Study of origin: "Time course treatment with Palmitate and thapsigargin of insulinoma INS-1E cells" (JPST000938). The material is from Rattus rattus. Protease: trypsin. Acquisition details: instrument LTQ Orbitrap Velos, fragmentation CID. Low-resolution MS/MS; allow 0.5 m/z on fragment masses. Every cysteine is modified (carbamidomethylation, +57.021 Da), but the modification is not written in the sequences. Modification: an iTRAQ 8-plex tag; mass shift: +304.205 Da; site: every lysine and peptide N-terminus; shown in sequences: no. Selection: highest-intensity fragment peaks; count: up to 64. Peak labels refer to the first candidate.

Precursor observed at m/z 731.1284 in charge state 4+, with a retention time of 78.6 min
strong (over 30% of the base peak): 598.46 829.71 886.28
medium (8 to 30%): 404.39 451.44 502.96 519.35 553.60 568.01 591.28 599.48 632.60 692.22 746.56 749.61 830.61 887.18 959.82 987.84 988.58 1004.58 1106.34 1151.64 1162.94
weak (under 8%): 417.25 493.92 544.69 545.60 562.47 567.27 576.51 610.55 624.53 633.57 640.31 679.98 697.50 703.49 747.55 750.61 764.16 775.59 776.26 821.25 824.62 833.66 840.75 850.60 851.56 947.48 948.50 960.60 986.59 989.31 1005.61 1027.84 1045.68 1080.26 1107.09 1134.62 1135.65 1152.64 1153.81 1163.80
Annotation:
404.39	b1
451.44	y1
502.96	b7++
519.35	b2
553.60	y10+++
591.28	y11+++
598.46	y2
599.48	y2 M+1
632.60	b3
633.57	b3 M+1
692.22	y8++
746.56	b4
747.55	b4 M+1
749.61	y9++
829.71	y10++
833.66	b5
886.28	y11++
959.82	y12++
986.59	b7-H2O
1004.58	b7
1005.61	b7 M+1
1106.34	b16++
1134.62	b8-NH3
1135.65	b8-NH3 M+1
1151.64	b8
1152.64	b8 M+1
1162.94	b17++
Leading candidate: VDLNSNGFICDYELHELFK - confident
Molecular formula: C118[13C]14H201N31[15N]2O39S
Monoisotopic mass: 2920.4891 Da
Precursor mass error: -1.6 ppm
Intensity explained: 68%
Backbone bonds with an ion: 13 of 18
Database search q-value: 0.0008
Source protein: Plastin-3 (Pls3, Q63598)
Location: 24-42